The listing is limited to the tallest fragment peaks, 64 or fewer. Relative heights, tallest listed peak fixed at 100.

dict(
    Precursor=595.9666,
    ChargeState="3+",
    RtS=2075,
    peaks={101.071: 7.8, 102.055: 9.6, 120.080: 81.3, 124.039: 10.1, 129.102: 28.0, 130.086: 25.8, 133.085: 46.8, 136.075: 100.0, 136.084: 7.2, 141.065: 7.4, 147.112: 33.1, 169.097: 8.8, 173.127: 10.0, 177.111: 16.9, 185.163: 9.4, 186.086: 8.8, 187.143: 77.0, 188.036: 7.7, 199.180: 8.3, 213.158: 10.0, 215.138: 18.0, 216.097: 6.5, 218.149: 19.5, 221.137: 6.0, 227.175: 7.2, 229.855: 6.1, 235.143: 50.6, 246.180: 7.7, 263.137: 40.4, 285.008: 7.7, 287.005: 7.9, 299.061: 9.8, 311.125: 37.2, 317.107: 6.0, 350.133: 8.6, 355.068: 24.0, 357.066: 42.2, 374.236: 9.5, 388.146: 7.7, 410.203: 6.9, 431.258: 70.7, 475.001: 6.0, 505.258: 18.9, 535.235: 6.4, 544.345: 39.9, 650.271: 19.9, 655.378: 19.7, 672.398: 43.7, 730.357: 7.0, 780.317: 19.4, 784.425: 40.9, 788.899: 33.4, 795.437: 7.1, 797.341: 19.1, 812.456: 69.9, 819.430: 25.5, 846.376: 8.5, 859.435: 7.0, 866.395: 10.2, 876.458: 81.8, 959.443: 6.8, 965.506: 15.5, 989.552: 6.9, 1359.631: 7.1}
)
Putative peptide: VYANSDFIGM[Oxidation]QLGGAVK 99%
Modifications: oxidation on M10
Formula: C79H124N20O25S
Calculated mass: 1784.8767 Da
Cleavages seen: 11 of 16
Protein match: Glycerol-3-phosphate dehydrogenase [NAD(P)+] (gpsA, Q9KNT0)
Observed mass: 1784.878 Da
Peak annotations:
147.112  y1
246.180  y2
374.236  y4
431.258  y5
544.345  y6
672.398  y7
819.430  y8
876.458  y9
989.552  y10
263.137  b2
650.271  b6
797.341  b7
129.102  y1-H2O
130.086  y1-NH3
655.378  y7-NH3
812.456  y9-CH4SO
859.435  y9-NH3
780.317  b7-NH3
235.143  a2
186.086  int(AN)
317.107  int(NSD)
350.133  int(SDF)
388.146  int(ANSD)
101.071  immonium Q
120.080  immonium F
136.075  immonium Y

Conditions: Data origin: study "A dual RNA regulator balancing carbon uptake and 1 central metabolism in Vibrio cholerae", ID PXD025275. The sample analysed here came from Vibrio cholerae O1 biovar El Tor str. N16961. Sample conditions: material: cell lysate immunoprecipitate; genotype: wild type with SPA-tagged vcdP over-expression plasmid; treatment: anti-FLAG pull-down; medium: LB; time: mid-log phase. Digestion enzyme: trypsin. Spectra from Q Exactive Plus, fragmentation method HCD.